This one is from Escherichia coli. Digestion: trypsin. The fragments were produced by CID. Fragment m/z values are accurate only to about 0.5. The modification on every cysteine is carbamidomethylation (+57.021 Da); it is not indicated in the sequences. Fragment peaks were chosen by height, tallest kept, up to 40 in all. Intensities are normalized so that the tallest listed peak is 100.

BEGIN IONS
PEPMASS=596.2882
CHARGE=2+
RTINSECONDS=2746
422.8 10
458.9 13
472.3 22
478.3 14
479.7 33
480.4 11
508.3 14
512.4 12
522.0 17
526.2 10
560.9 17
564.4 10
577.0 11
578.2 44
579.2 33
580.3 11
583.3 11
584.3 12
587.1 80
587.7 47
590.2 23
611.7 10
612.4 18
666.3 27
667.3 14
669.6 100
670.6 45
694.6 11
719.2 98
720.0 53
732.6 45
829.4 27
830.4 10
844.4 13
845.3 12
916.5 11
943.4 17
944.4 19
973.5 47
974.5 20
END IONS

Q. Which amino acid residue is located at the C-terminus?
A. That is lysine (K).

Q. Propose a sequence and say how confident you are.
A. AFGSYSTAM[Oxidation]LK (high, 99%)

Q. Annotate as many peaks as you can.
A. 458.9 [y8^2] | 478.3 [y4] | 508.3 [b5-18] | 526.2 [b5] | 560.9 [y10^2] | 587.1 [precursor-18^2] | 666.3 [y6] | 667.3 [y6 iso1] | 829.4 [y7] | 830.4 [y7 iso1] | 916.5 [y8] | 973.5 [y9] | 974.5 [y9 iso1]

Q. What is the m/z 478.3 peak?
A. m/z 478.3 is labelled y4, which refers to the last 4 residues (AMLK), charge 1+.

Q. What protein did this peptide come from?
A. D-amino acid dehydrogenase (dadA, P0A6J7), residues 252 to 262.

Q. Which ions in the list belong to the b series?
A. b5.